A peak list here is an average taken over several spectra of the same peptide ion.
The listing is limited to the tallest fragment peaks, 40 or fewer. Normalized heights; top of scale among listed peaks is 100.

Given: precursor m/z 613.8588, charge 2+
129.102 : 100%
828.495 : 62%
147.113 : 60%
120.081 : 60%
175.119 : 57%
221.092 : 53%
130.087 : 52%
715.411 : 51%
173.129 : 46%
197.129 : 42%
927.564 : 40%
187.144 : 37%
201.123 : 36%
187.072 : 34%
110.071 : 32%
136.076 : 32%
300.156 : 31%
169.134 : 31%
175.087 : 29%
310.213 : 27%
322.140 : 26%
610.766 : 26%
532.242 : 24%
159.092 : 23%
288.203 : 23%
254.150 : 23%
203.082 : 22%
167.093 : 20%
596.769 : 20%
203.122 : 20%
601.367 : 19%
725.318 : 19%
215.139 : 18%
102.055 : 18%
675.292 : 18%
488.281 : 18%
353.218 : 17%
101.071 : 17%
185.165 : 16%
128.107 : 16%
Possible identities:
#1 EGIVINIAELR (prob. 0.99)
Modifications: none | Elemental formula: C54H95N15O17 | Calculated mass: 1225.7030 Da | Backbone bonds with an ion: 8 of 10 | Order not fixed by the main ion series: E1-G2, A8-E9
Matched peaks: 102.06: a1, 175.12: y1, 187.07: b2, 288.20: y2, 300.16: b3, 488.28: y4, 601.37: y5, 715.41: y6, 828.50: y7, 927.56: y8

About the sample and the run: Source organism: Escherichia coli. Note that fragmentation was by HCD.